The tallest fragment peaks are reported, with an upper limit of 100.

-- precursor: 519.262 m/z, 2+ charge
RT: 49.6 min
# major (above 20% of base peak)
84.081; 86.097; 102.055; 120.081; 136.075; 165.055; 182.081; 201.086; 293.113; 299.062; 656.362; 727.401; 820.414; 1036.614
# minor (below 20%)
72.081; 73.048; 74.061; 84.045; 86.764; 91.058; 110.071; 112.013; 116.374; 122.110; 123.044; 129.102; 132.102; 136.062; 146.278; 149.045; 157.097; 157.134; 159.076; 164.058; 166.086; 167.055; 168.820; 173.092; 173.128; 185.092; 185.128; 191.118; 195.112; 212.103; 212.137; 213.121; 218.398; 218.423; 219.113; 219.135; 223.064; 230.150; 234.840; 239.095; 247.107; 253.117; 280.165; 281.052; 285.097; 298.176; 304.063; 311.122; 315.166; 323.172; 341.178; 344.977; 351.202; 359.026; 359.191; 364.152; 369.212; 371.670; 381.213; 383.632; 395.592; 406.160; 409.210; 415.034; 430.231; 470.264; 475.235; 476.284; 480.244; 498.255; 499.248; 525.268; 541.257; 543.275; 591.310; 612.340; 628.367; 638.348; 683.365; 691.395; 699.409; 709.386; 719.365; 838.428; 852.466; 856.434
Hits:
- KTEPSIAEY | very strong, 99%
Cleavages seen: 6 of 8
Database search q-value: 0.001
Taxon: Homo sapiens
Order not shown by the fragments: K1-T2, P4-S5
Fragment assignments:
* 182.081 = y1
* 136.075 = imm. Y
* 293.113 = y2-H2O
* 86.097 = imm. L/I
* 656.362 = b6
* 727.401 = b7
* 102.055 = imm. E
* 84.081 = imm. K-NH3
* 856.434 = b8
* 84.045 = imm. E-H2O
* 543.275 = b5
* 498.255 = PSIAE internal
* 369.212 = PSIA internal
* 638.348 = b6-H2O
* 709.386 = b7-H2O
* 298.176 = PSI internal
* 838.428 = b8-H2O
* 359.191 = b3
* 280.165 = PSI-H2O internal
* 74.061 = imm. T
* 525.268 = b5-H2O
* 628.367 = a6
* 213.121 = b2-NH3
* 230.150 = b2
* 341.178 = b3-H2O
* 364.152 = y3-H2O
* 311.122 = y2
* 212.137 = b2-H2O

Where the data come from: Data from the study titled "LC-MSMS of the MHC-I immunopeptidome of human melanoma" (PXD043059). The sample was sourced from Homo sapiens. Sample details: extract: MHC class I immunoprecipitated peptides. Keep in mind that nobody digested this sample with a protease before measuring it. The measurements were made on orbitrap.